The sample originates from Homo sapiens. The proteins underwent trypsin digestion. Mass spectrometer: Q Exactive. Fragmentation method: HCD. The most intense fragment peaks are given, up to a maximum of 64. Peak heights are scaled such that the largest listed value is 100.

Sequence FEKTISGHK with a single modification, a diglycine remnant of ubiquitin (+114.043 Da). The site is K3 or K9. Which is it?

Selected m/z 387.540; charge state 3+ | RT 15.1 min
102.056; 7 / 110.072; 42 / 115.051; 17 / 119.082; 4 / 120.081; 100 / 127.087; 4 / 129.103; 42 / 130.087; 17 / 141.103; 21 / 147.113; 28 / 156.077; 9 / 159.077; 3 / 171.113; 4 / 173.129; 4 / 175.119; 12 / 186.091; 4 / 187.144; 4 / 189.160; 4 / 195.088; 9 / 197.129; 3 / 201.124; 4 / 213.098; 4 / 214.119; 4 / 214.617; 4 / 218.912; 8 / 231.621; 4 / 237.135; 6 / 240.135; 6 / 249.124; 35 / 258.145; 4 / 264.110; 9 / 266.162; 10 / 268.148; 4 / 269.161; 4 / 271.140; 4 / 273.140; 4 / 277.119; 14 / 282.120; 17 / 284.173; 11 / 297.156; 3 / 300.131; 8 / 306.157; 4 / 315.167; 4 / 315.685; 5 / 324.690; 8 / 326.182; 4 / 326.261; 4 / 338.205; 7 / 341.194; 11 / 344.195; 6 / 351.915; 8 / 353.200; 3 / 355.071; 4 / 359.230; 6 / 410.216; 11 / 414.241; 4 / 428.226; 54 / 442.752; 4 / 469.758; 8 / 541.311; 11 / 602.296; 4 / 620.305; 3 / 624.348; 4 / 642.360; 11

K3 is the modified position, so the peptide reads FEK(+114.04)TISGHK. y(1) at 147.113, y(3) at 341.194 and y(4) at 428.226 can be explained by K3 but not by K9.

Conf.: firm, 99%
Fragment annotation:
  102.06 Imm-E
  110.07 Imm-H
  120.08 Imm-F
  129.10 y(1)-H2O
  130.09 y(1)-NH3
  147.11 y(1)
  173.13 int(IS-CO)
  195.09 int(GH)
  201.12 int(IS)
  214.62 y(4)++
  240.14 int(ISG-H2O)
  249.12 a(2)
  258.15 int(ISG)
  264.11 int(SGH-H2O)
  266.16 y(2)-H2O
  277.12 b(2)
  282.12 int(SGH)
  284.17 y(2)
  326.18 int(K(+114.04)T-H2O)
  341.19 y(3)
  344.20 int(K(+114.04)T)
  410.22 y(4)-H2O
  428.23 y(4)
  442.75 y(7)++
  541.31 y(5)
  602.30 b(4)-H2O
  620.31 b(4)
  624.35 y(6)-H2O
  642.36 y(6)